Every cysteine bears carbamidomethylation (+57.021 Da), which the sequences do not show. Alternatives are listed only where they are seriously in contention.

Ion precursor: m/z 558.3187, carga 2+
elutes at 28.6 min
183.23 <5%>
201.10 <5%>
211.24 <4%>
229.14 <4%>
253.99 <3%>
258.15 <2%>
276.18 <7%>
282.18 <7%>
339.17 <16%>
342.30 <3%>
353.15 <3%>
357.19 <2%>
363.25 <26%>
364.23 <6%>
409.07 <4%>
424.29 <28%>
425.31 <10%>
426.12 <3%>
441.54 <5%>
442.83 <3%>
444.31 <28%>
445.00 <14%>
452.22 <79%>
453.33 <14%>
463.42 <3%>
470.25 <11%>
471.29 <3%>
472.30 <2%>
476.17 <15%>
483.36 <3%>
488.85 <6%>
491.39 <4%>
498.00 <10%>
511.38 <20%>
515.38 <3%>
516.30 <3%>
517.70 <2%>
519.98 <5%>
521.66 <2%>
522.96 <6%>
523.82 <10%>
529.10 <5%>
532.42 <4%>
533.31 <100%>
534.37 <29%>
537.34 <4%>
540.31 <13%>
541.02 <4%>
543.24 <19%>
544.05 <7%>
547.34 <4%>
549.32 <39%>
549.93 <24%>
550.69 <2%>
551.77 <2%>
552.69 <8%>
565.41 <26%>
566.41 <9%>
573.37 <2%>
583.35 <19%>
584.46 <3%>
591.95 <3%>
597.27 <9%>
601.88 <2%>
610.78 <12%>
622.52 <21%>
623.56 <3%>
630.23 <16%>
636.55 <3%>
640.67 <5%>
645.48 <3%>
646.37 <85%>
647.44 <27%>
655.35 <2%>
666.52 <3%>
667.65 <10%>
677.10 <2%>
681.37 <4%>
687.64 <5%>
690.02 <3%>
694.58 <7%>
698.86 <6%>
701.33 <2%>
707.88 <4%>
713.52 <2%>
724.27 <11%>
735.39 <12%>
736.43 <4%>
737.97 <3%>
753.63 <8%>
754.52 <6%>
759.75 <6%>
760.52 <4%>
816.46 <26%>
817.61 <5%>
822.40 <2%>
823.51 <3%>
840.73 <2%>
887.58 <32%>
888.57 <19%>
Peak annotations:
276.18	y2
363.25	y3
476.17	y4
533.31	y5
646.37	y6
816.46	y8
887.58	y9
444.31	y9++
229.14	b2
357.19	b4
470.25	b5
583.35	b6
515.38	y5-H2O
282.18	b3-H2O
339.17	b4-H2O
452.22	b5-H2O
565.41	b6-H2O
735.39	b8-H2O
201.10	a2
549.32	precursor-H2O++
364.23	y3 13C
453.33	b5-H2O 13C
471.29	b5 13C
534.37	y5 13C
566.41	b6-H2O 13C
584.46	b6 13C
647.44	y6 13C
736.43	b8-H2O 13C
817.61	y8 13C
888.57	y9 13C
Call: EVAGLLGLSEK - secure, 99%
Modifications: none
Chemical formula: C49H86N12O17
Calculated mass: 1114.6234 Da
Error: -0.5 ppm
Explained intensity: 60%
Backbone bonds with an ion: 8 of 10
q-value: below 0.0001
Precursor neutral mass: 1114.623 Da
Order taken from the database: E1-V2, E10-K11

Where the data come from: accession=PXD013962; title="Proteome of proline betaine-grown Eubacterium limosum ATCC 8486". The sample was obtained from Eubacterium limosum. The digest was prepared with trypsin. The experiment used Orbitrap Fusion as its mass spectrometer. The fragment scans are low resolution (about ±0.5 m/z).